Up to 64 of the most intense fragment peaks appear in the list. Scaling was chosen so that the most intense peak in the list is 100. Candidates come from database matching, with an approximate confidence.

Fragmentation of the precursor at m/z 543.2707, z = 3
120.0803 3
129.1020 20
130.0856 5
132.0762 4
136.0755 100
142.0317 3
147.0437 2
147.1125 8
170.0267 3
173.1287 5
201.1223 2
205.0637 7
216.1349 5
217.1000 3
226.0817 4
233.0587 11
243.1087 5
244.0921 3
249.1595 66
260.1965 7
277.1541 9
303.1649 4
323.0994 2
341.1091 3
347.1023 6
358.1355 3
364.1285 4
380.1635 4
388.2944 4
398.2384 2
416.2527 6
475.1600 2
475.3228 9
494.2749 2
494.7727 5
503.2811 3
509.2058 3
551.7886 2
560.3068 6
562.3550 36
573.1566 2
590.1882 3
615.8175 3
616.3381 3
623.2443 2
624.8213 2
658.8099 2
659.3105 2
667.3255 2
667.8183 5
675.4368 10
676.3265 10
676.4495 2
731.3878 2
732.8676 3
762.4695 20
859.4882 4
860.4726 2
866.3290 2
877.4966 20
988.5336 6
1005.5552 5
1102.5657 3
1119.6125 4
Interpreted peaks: y_1 +K at 147.1125 | y_2 +L at 260.1965 | y_3 +K at 388.2944 | y_4 +S at 475.3228 | y_5 +S at 562.3550 | y_6 +I at 675.4368 | y_7 +S at 762.4695 | y_8 +D at 877.4966 | y_9 +Q at 1005.5552 | y_9++ at 503.2811 | y_10++ +N at 560.3068 | y_11++ +E at 624.8213 | y_12++ +C at 676.3265 | y_13++ +I at 732.8676 | b_2 +YI at 277.1541 | b_3 +C at 380.1635 | b_4 +E at 509.2058 | b_5 +N at 623.2443 | b_7 +QD at 866.3290 | y_1-H2O at 129.1020 | y_1-NH3 at 130.0856 | y_8-H2O at 859.4882 | y_8-NH3 at 860.4726 | y_9-NH3 at 988.5336 | y_9-H2O++ at 494.2749 | y_9-NH3++ at 494.7727 | y_10-NH3 at 1102.5657 | y_10-NH3++ at 551.7886 | y_11-H2O++ at 615.8175 | y_12-H2O++ at 667.3255 | y_12-NH3++ at 667.8183 | a_2 at 249.1595 | int(SI-CO) at 173.1287 | int(SI) at 201.1223 | int(CE-CO) at 205.0637 | int(SK) at 216.1349 | int(IC) at 217.1000 | int(EN-H2O) at 226.0817 | int(CE) at 233.0587 | int(NQ) at 243.1087 | int(EN) at 244.0921 | int(SSK) at 303.1649 | int(CEN) at 347.1023 | int(NQD) at 358.1355 | int(ISSK) at 416.2527 | int(CENQ) at 475.1600 | Imm-Y at 136.0755
First choice: YICENQDSISSKLK
Probability: 0.99
Chemical formula: C69H114N18O25S
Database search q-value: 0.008
Taxon: Homo sapiens
Neutral mass: 1626.790 Da

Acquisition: Taxonomy: Homo sapiens. Conditioned media (48 h supplement-free culture or L-PRF), 3 kDa ultrafiltration, BCA assay, 10 µg protein trypsin digested; 0.5 µg peptides on Ultimate 3000 nano-LC with Orbitrap Exploris 480, label-free quantitation. Sample conditions: material: L-PRF conditioned medium; extract: conditioned medium, 3 kDa ultrafiltration. Digestion: trypsin. Fragmentation = HCD.